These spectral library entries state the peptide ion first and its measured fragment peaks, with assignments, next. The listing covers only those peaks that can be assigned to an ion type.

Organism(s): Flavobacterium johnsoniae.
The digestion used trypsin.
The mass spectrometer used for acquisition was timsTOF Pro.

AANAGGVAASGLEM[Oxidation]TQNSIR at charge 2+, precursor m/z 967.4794
288.2038	289 (y2)
328.1570	154 (b4)
368.1492	121 (b5-NH3)
471.2714	216 (y4-H2O)
523.2636	266 (b7-H2O)
524.2488	1000 (b7-NH3)
541.2767	784 (b7)
594.3109	111 (b8-H2O)
595.2809	482 (b8-NH3)
612.3106	384 (b8)
617.3300	403 (y5)
665.3261	377 (b9-H2O)
718.3858	213 (y6)
770.3793	111 (b10)
771.3818	111 (b10 isotope)
775.3759	229 (y15 2+)
930.4672	138 (y8-CH4SO)
994.4659	203 (y8)
1107.5529	121 (y9)
1164.5719	849 (y10)
1187.6078	125 (y11-CH4SO)
1251.6077	652 (y11)
1322.6250	538 (y12)
1933.9327	892 (parent)
P(correct): 99%

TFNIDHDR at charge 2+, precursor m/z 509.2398
221.1297	60 (a2)
363.1612	95 (b3)
427.2022	286 (y3)
458.7196	43 (y7 2+)
459.2285	68 (b4-NH3)
476.2531	88 (b4)
500.2397	85 (parent-H2O 2+)
542.2292	572 (y4)
638.2885	158 (y5-NH3)
655.3152	520 (y5)
711.3175	43 (b6-NH3)
752.3259	239 (y6-NH3)
769.3561	1000 (y6)
898.4005	46 (y7-H2O)
1017.4657	608 (parent)
P(correct): 99%

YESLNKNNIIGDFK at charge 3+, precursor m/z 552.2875
265.1136	204 (a2)
293.1144	90 (b2)
294.1830	357 (y2)
380.1433	103 (b3)
466.2290	687 (y4)
475.2244	187 (b4-H2O)
546.6177	137 (parent-NH3 3+)
573.3028	128 (y10-NH3 2+)
579.3134	1000 (y5)
735.3723	119 (b6)
746.4045	149 (y13 2+)
831.4039	87 (b7-H2O)
920.4812	261 (y8)
1362.7368	968 (y12)
P(correct): 99%